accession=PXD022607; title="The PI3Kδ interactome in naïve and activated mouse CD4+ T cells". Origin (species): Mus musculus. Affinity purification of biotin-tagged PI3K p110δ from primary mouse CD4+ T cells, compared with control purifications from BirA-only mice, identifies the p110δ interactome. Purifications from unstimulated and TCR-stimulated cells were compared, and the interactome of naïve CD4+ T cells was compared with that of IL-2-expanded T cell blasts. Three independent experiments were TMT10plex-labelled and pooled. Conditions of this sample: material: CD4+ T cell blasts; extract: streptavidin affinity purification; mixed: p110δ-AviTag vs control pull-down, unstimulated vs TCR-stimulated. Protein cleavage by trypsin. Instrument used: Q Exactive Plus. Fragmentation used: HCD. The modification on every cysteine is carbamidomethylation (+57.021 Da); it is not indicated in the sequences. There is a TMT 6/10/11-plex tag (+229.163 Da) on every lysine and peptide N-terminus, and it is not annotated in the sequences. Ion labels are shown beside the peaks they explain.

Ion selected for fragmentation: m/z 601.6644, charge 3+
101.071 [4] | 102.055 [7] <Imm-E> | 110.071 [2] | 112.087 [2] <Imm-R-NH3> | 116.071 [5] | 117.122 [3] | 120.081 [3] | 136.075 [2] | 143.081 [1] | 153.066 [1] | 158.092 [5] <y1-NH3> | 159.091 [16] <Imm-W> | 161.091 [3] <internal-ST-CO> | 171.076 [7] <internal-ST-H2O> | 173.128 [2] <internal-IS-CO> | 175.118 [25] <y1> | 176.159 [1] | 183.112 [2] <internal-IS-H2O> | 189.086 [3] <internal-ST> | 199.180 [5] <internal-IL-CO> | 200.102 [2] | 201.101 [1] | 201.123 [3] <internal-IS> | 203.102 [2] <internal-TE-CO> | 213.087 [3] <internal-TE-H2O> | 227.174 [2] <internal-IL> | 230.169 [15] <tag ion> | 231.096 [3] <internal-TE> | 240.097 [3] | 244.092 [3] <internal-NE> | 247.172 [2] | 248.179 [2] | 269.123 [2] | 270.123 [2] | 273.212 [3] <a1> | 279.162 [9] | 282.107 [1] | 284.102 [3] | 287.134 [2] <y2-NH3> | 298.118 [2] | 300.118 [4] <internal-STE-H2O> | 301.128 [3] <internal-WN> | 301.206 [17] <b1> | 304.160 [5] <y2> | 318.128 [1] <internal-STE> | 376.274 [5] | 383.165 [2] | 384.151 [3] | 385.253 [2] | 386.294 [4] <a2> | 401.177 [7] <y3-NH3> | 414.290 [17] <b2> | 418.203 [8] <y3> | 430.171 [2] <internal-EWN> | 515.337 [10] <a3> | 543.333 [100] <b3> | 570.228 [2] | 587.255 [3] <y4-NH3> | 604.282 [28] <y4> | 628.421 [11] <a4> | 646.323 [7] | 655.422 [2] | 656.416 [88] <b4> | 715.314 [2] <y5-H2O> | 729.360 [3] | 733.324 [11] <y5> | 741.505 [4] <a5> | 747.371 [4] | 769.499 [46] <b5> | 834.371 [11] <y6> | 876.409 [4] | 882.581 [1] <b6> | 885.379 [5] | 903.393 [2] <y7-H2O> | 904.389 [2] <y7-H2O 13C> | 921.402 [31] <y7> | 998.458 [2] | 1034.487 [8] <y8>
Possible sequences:
1. AIEILISTEWNER, probability 0.99
Elemental formula: C78[13C]4H132N19[15N]O25 | Calculated monoisotopic mass: 1801.9777 Da | Explained intensity: 85% | Bonds covered: 12 of 12 | Protein's organism: Mus musculus | Neutral mass: 1801.971 Da